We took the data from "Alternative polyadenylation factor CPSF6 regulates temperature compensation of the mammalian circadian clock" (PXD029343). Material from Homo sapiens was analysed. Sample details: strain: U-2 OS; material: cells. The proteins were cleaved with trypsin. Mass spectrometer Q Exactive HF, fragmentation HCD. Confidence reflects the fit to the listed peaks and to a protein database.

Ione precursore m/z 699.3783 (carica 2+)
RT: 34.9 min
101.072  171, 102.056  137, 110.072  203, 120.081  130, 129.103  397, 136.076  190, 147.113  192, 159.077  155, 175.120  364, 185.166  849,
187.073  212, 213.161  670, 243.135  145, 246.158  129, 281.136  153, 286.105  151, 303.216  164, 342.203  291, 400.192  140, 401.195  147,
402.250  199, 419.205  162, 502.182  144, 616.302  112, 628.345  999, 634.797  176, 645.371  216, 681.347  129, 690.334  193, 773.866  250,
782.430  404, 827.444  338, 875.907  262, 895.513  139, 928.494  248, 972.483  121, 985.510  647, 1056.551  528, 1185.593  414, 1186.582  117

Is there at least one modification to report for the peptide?
No modifications to list.

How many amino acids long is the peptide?
The peptide has 14 residues.

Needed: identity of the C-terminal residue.
It is arginine (R).

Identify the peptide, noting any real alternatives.
VLEAGTQAPEGVAR - almost certain, 99%

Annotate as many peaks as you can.
101.07 imm(Q) | 102.06 imm(E) | 159.08 internal GT | 175.12 y1 | 185.17 a2 | 187.07 internal EG | 213.16 b2 | 243.14 internal LE | 246.16 y2 | 342.20 b3 | 402.25 y4 | 628.35 y6 | 827.44 y8 | 928.49 y9 | 985.51 y10 | 1056.55 y11 | 1185.59 y12

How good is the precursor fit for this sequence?
The m/z calculates to 699.3728, so the error is +7.9 ppm.

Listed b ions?
b2 and b3.

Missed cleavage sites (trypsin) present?
There are none.

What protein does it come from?
CDK5 regulatory subunit-associated protein 3 (CDK5RAP3, Q96JB5), residues 323 to 336.